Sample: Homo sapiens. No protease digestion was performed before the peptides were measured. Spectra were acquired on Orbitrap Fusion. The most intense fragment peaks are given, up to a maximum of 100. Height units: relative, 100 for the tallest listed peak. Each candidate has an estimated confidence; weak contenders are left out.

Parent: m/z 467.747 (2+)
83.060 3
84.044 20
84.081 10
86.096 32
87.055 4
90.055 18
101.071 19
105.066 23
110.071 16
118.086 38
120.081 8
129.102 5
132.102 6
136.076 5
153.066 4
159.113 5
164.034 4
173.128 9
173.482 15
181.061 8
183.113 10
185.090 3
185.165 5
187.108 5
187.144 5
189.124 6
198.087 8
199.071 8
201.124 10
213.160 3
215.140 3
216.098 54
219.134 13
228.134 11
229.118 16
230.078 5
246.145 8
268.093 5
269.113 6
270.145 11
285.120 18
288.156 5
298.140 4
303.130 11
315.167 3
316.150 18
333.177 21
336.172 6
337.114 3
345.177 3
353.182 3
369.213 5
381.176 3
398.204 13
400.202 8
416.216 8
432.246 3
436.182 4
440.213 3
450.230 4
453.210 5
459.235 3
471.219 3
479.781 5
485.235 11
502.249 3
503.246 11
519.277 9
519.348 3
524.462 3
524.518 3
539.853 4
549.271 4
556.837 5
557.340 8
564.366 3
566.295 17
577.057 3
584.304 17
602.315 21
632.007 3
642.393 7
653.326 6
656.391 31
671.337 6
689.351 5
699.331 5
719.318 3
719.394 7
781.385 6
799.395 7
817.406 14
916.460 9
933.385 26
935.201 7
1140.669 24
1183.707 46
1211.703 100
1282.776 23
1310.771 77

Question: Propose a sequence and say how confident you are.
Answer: SQSLSVSQV - 0.99

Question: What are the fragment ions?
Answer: 84.044 imm. Q-17 | 86.096 imm. L/I | 101.071 imm. Q | 118.086 y(1) | 198.087 b(2)-18 | 199.071 b(2)-17 | 216.098 b(2) | 228.134 y(2)-18 | 229.118 y(2)-17 | 246.145 y(2) | 270.145 SLS-18 internal | 285.120 b(3)-18 | 288.156 SLS internal | 303.130 b(3) | 315.167 y(3)-18 | 316.150 y(3)-17 | 333.177 y(3) | 398.204 b(4)-18 | 416.216 b(4) | 432.246 y(4) | 459.235 precursor-17(2+) | 485.235 b(5)-18 | 502.249 y(5)-17 | 503.246 b(5) | 519.277 y(5) | 584.304 b(6)-18 | 602.315 b(6) | 671.337 b(7)-18 | 689.351 b(7) | 719.394 y(7) | 799.395 b(8)-18 | 817.406 b(8)

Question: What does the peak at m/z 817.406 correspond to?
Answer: m/z 817.406, ion b(8), the first 8 residues (SQSLSVSQ), charge 1+.